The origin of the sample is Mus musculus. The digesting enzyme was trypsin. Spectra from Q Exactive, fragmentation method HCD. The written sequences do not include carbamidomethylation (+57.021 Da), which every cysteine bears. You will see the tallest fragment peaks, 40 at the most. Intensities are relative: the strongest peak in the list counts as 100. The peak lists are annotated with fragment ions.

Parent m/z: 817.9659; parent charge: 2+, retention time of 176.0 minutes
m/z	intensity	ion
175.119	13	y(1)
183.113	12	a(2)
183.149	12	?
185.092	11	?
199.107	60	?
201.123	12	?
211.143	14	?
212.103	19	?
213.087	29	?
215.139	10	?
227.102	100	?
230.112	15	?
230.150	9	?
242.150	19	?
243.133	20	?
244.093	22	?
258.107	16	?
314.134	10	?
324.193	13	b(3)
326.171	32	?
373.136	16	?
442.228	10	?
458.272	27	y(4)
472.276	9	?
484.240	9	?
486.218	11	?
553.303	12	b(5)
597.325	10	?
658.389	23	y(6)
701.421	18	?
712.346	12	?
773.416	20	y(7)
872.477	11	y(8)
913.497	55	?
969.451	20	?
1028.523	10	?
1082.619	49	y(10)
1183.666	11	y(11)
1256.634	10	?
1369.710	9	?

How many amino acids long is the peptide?
Peptide length = 15 residues.

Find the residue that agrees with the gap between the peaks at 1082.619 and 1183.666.
The gap equals 101.047 and corresponds to threonine (T), which has a residue mass of 101.048.

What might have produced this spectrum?
[-17.0265]-QVIQTPLVDSLPVSR (confidence 99%)

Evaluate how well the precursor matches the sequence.
The calculated m/z comes out at 817.9592, for an error of +8.1 ppm.

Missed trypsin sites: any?
None were missed.